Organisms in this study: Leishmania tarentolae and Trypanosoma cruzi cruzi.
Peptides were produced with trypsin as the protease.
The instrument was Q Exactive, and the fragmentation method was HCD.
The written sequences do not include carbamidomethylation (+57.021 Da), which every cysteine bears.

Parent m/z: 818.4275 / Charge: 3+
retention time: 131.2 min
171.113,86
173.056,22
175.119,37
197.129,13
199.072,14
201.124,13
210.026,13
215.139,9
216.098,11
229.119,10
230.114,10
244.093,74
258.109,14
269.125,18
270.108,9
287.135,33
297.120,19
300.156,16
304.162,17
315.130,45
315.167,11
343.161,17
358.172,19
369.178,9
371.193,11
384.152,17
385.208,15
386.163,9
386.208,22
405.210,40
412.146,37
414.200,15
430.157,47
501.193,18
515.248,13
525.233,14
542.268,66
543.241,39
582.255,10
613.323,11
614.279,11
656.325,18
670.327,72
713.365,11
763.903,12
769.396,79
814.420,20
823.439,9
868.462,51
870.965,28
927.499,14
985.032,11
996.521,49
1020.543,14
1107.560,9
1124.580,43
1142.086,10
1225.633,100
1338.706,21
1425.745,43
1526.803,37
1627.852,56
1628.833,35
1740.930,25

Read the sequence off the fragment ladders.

The precursor m/z of 818.4275 at charge 3+ translates to a neutral mass of 2452.261 Da.

y ions: C-terminus first, starting mass water plus a proton (19.018):
y1 175.119: +156.101 = R
y2 304.162: +129.043 = E
y3 405.210: +101.048 = T
y4 542.268: +137.058 = H
y5 670.327: +128.059 = Q
y6 769.396: +99.069 = V
y7 868.462: +99.066 = V
y8 996.521: +128.059 = Q
y9 1124.580: +128.059 = Q
y10 1225.633: +101.053 = T
y11 1338.706: +113.073 = L/I
y12 1425.745: +87.039 = S
y13 1526.803: +101.058 = T
y14 1627.852: +101.049 = T
y15 1740.930: +113.078 = L/I
Last y ion to whole peptide (MH+): 712.34 = residues left unassigned

b series, reading in from the N-terminus, initial value a proton (1.007):
b2 171.113: +170.106 = possibly A + V, or G + L/I (order not shown)
b4 343.161: +172.048 = possibly D + G (order not shown)
b5 414.200: +71.039 = A

Between the cleavages of b 414.200 and y 1740.930, by the precursor mass: 299.15 = possibly L/I + W (order not shown)

Together the steps give {170.106}{172.048}A{299.15}LTTSLTQQVVQHTER, with each open stretch written as its mass. I and L are not distinguished.

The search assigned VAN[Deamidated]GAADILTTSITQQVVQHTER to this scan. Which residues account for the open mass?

VA weighs 170.106, for the gap of 170.106.
N[Deamidated]G weighs 172.048, for the gap of 172.048.
ADI weighs 299.148, for the gap of 299.15.
Whole peptide: calculated 2452.256 Da, measured 2452.261.

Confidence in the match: 95%
Ions assigned:
b2 171.113
internal-N[Deamidated]G 173.056
y1 175.119
internal-LT-H2O 197.129
internal-SI 201.124
internal-LT 215.139
internal-DI 229.119
internal-TQ 230.114
internal-AN[Deamidated]G 244.093
internal-AAD 258.109
y2-NH3 287.135
internal-ADI 300.156
y2 304.162
internal-AN[Deamidated]GA 315.130
a4 315.167
b4 343.161
internal-TQQ 358.172
internal-AADI 371.193
y6²⁺ 385.208
y3 405.210
b5 414.200
y4 542.268
b7-H2O 582.255
y10²⁺ 613.323
y5 670.327
y13²⁺ 763.903
y6 769.396
y14²⁺ 814.420
y7 868.462
y15²⁺ 870.965
y16²⁺ 927.499
y17²⁺ 985.032
y8 996.521
y18²⁺ 1020.543
y9-NH3 1107.560
y9 1124.580
y21²⁺ 1142.086
y10 1225.633
y11 1338.706
y12 1425.745
y13 1526.803
y14 1627.852
y15 1740.930